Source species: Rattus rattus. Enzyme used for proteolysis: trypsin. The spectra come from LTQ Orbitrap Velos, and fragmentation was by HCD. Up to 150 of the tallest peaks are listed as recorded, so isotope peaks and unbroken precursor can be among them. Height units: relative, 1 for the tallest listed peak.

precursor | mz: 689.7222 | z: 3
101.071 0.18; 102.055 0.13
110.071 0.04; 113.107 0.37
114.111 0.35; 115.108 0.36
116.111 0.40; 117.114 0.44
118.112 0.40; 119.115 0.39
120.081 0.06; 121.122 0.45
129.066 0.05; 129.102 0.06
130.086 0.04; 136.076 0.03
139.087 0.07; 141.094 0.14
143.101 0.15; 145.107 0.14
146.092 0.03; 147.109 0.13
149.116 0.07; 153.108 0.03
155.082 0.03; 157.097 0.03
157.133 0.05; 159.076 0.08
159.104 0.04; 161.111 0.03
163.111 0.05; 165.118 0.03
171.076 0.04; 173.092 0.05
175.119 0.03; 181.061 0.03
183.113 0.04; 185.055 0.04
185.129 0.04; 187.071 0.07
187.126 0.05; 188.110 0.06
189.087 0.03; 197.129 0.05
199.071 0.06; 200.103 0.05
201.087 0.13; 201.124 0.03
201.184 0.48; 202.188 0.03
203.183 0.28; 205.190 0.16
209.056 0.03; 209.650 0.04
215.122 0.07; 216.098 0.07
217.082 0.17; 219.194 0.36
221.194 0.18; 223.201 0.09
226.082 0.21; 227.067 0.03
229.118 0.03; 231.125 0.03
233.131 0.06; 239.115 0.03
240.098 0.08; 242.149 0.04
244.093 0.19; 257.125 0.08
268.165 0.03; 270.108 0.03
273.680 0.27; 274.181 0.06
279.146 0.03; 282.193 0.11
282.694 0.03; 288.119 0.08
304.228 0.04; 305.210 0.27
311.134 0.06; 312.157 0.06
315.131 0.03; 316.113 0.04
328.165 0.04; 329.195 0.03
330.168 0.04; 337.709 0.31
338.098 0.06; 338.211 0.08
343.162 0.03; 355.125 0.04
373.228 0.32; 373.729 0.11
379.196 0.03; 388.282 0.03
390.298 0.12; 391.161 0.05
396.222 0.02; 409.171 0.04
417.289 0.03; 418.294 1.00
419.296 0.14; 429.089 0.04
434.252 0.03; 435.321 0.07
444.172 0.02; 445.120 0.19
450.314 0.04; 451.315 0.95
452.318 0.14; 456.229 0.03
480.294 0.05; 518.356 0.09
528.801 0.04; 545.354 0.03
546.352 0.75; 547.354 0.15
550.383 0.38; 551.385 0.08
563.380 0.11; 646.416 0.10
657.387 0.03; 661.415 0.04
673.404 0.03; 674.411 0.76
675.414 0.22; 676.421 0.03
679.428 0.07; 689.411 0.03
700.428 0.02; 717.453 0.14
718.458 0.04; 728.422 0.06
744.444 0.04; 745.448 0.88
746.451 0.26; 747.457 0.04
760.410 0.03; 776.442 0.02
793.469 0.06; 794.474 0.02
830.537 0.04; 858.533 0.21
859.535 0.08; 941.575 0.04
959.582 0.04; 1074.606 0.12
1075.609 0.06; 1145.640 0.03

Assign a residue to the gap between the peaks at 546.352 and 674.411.
That is a gap of 128.059, so it matches glutamine (Q) (residue mass 128.059).

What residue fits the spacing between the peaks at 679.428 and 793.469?
That is a gap of 114.041, so it matches asparagine (N) (residue mass 114.043).

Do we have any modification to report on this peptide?
Yes, specifically an iTRAQ 8-plex tag on the N-terminus and an iTRAQ 8-plex tag on K13.

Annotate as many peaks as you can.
{"451.32": "y1", "550.38": "y2", "679.43": "y3", "793.47": "y4", "418.29": "b1", "546.35": "b2", "674.41": "b3", "745.45": "b4", "858.53": "b5", "959.58": "b6", "1074.61": "b7", "1145.64": "b8", "661.42": "y3-18", "776.44": "y4-17", "657.39": "b3-17", "728.42": "b4-17", "941.58": "b6-18", "390.30": "a1", "518.36": "a2", "646.42": "a3", "717.45": "a4", "830.54": "a5", "157.13": "internal-AL-28", "159.08": "internal-DA-28", "173.09": "internal-AE-28", "185.13": "internal-AL", "187.07": "internal-DA", "189.09": "internal-TD-28", "199.07": "internal-TD-18", "200.10": "internal-QA", "201.09": "internal-AE", "201.12": "internal-EV-28", "216.10": "internal-EN-28", "217.08": "internal-TD", "226.08": "internal-EN-18", "229.12": "internal-EV", "244.09": "internal-EN", "257.13": "internal-QQ", "270.11": "internal-TDA-18", "288.12": "internal-TDA", "312.16": "internal-LTD-18", "315.13": "internal-AEN", "316.11": "internal-DAE", "328.17": "internal-QQA", "330.17": "internal-LTD", "343.16": "internal-NEV", "444.17": "internal-AENE", "101.07": "Imm-Q", "102.06": "Imm-E", "305.21": "cleaved tag", "113.11": "reporter ion", "114.11": "reporter ion", "115.11": "reporter ion", "116.11": "reporter ion", "117.11": "reporter ion", "118.11": "reporter ion", "119.12": "reporter ion", "121.12": "reporter ion", "419.30": "b1 M+1", "452.32": "y1 M+1", "547.35": "b2 M+1", "551.39": "y2 M+1", "675.41": "b3 M+1", "676.42": "b3 M+2", "718.46": "a4 M+1", "746.45": "b4 M+1", "747.46": "b4 M+2", "794.47": "y4 M+1", "859.54": "b5 M+1", "1075.61": "b7 M+1"}

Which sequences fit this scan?
1) [iTRAQ8plex]-LQQALTDAENEVK[iTRAQ8plex] (99%)